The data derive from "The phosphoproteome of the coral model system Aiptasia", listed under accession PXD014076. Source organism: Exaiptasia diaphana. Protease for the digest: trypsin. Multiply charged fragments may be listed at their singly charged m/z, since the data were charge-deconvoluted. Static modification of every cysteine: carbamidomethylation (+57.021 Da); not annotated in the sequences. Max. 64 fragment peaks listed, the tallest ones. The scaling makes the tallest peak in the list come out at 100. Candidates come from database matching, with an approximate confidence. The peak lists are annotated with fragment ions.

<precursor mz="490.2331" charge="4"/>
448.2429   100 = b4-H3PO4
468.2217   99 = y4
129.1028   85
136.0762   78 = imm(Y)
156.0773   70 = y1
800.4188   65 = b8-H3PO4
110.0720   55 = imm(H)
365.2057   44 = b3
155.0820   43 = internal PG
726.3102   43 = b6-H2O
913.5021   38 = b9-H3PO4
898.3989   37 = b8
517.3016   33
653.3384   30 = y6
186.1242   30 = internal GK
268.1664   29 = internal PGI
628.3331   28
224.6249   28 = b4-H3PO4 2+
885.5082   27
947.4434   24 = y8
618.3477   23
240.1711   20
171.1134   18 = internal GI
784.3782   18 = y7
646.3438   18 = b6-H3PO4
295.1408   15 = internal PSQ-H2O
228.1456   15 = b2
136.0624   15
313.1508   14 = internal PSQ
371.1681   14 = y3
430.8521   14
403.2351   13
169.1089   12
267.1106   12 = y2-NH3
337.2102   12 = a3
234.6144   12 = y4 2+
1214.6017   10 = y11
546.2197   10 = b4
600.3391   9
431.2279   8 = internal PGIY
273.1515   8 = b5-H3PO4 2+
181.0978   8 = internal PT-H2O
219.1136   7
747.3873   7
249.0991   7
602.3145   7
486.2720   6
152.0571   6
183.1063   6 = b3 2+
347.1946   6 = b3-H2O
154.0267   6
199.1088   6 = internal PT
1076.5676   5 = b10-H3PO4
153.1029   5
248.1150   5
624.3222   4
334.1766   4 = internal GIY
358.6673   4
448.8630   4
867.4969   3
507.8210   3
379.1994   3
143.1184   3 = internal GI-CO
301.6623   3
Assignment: RAHT[Phospho]PTPGIYMGKPSQH
Posterior probability: 0.99
Runners-up: n/a
PTMs: phosphorylation on T4 | Intensity explained: 74% | Cleavages seen: 11 of 16 | Protein: RRM domain-containing protein (A0A913WWF5) | Order not shown by the fragments: R1-A2, P5-T6, P7-G8, G12-K13, S15-Q16